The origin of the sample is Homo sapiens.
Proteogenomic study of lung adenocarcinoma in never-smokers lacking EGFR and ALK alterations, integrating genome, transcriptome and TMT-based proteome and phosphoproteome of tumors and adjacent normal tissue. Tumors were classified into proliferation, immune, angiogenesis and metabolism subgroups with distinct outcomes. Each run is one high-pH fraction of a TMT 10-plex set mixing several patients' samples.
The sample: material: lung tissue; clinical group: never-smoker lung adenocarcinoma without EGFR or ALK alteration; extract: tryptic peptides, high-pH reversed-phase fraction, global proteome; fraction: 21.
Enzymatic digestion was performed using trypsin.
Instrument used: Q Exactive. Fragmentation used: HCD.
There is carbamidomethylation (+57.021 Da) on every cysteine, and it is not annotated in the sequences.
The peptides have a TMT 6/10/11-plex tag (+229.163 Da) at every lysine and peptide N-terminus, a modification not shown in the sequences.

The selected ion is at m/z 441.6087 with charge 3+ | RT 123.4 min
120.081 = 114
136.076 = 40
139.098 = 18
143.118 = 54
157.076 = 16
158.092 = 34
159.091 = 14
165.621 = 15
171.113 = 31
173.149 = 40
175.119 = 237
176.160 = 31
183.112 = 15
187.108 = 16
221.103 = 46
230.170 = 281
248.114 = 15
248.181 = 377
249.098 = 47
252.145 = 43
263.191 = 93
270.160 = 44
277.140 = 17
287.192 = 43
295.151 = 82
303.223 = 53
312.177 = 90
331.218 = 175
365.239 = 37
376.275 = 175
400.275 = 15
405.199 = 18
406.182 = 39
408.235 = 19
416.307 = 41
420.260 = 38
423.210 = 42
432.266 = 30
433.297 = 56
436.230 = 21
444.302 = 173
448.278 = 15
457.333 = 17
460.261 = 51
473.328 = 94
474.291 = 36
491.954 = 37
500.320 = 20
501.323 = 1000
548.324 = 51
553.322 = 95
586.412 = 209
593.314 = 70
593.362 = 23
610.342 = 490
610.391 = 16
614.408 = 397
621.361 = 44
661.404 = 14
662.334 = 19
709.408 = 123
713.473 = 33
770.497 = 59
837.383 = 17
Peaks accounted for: y_1 +R (175.119), y_2 +H (312.177), y_4 +LQ (553.322), y_5 +G (610.342), y_6 +V (709.408), b_1 +T (331.218), b_2 +L (444.302), b_3 +G (501.323), b_4 +L (614.408), b_5 +V (713.473), b_6 +G (770.497), y_1-NH3 (158.092), y_2-NH3 (295.151), y_3-NH3 (423.210), y_5-NH3 (593.314), a_1 (303.223), a_2 (416.307), a_3 (473.328), a_4 (586.412), LG-CO internal (143.118), LG internal (171.113), GLQH internal (436.230), intact tag (230.170)
Sequence: TLGLVGLQHR - 0.99
Elemental formula: C56[13C]4H104N17[15N]O15 | Calculated monoisotopic mass: 1321.8033 Da | Error: +0.7 ppm | Bonds covered: 8 of 9 | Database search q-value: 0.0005 | Neutral mass: 1321.804 Da | Termini: one end was not made by the enzyme | Order taken from the database: L7-Q8